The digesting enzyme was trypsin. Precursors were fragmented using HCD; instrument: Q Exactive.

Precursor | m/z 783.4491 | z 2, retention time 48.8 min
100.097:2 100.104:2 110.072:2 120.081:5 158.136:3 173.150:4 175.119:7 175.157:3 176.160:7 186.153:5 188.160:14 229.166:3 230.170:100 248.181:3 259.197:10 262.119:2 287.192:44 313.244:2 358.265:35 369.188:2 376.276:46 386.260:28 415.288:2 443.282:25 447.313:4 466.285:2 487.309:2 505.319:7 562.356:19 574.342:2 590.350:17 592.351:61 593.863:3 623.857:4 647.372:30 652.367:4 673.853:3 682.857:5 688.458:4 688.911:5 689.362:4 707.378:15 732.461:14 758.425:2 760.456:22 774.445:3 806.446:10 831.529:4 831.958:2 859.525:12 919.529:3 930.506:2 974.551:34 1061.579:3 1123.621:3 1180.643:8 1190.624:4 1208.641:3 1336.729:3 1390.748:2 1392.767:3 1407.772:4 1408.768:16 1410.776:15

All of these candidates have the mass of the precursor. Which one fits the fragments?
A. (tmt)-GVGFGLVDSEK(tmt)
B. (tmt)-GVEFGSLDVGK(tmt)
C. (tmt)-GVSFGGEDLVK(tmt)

Option A, (tmt)-GVGFGLVDSEK(tmt). Count of matched b and y ions: 18 for A, 5 for B and 5 for C.

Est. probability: 0.99
Fragment ions:
* 120.081 = Imm-F
* 230.170 = cleaved tag
* 259.197 = a1
* 262.119 = int. GFG
* 287.192 = b1
* 358.265 = a2
* 376.276 = y1
* 386.260 = b2
* 415.288 = a3
* 443.282 = b3
* 487.309 = y2-H2O
* 505.319 = y2
* 562.356 = a4
* 574.342 = y3-H2O
* 590.350 = b4
* 592.351 = y3
* 647.372 = b5
* 689.362 = y4-H2O
* 707.378 = y4
* 732.461 = a6
* 760.456 = b6
* 774.445 = precursor-H2O(2+)
* 806.446 = y5
* 831.529 = a7
* 859.525 = b7
* 919.529 = y6
* 974.551 = b8
* 1061.579 = b9
* 1123.621 = y8
* 1180.643 = y9
* 1190.624 = b10